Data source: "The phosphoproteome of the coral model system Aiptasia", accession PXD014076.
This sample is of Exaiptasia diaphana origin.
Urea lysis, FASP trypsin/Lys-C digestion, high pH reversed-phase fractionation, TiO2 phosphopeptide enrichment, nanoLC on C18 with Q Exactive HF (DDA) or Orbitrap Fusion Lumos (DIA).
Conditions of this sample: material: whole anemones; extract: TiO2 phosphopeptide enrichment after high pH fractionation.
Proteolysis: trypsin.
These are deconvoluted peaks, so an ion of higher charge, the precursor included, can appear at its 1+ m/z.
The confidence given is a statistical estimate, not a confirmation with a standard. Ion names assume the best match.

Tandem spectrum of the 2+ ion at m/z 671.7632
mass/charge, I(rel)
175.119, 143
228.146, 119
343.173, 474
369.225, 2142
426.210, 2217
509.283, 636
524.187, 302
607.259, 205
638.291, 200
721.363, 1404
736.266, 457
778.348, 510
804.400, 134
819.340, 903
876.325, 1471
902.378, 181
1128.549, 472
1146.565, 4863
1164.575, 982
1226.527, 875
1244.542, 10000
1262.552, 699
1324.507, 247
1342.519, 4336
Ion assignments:
175.12 y1
369.23 y3
607.26 y5
819.34 y7
228.15 b2
343.17 b3
524.19 b4
736.27 b6
509.28 y5-H3PO4
721.36 y7-H3PO4
902.38 y8-H3PO4
426.21 b4-H3PO4
638.29 b6-H3PO4
876.33 b8-H3PO4
1342.52 precursor
Putative peptide: RADT[+79.9663]PDAS[+79.9663]PPR
Certainty: 99%
PTMs: phosphorylation on T4 and phosphorylation on S8
Formula: C48H81N17O24P2
Monoisotopic mass: 1341.5116 Da
Precursor error: +0.2 ppm
Cleavages seen: 6 of 10
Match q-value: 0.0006
From protein: BUD13 homolog (A0A913YMD0)
Observed mass: 1341.512 Da
Order taken from the database: R1-A2, P5-D6, A7-S8